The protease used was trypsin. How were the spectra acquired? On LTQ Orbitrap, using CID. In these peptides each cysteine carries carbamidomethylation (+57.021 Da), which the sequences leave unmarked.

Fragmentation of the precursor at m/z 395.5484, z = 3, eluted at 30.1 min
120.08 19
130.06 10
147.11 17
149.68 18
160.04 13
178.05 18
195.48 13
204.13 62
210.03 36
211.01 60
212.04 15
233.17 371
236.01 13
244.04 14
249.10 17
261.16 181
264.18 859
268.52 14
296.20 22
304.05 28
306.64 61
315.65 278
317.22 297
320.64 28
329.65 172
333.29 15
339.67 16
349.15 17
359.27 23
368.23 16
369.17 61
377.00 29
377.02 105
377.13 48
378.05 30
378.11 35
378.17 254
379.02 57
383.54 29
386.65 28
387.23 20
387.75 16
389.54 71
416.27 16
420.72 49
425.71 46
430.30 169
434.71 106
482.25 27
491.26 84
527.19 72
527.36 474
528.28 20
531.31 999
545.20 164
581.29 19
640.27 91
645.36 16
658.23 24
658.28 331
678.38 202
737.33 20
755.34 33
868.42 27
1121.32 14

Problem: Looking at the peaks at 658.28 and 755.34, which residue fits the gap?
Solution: The difference is 97.06, which corresponds to proline (P), residue mass 97.05.

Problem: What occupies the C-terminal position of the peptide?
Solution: Lysine (K)

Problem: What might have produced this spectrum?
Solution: EHYDLPILGK, 0.99

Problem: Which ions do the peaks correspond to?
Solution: 147.11 -> y1 | 204.13 -> y2 | 249.10 -> b2-H2O | 264.18 -> y5++ | 317.22 -> y3 | 320.64 -> b5-H2O++ | 329.65 -> b5++ | 369.17 -> b6-H2O++ | 378.17 -> b6++ | 389.54 -> precursor-H2O+++ | 425.71 -> b7-H2O++ | 430.30 -> y4 | 434.71 -> b7++ | 482.25 -> b8-H2O++ | 491.26 -> b8++ | 527.19 -> b4-H2O | 527.36 -> y5 | 545.20 -> b4 | 640.27 -> b5-H2O | 658.28 -> b5 | 737.33 -> b6-H2O | 755.34 -> b6 | 868.42 -> b7

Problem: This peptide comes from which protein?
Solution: UDP-N-acetylmuramoyl-tripeptide--D-alanyl-D-alanine ligase (murF_2, A0A380DWK3), residues 273 to 282; the same sequence is also encoded elsewhere (other genes: 1).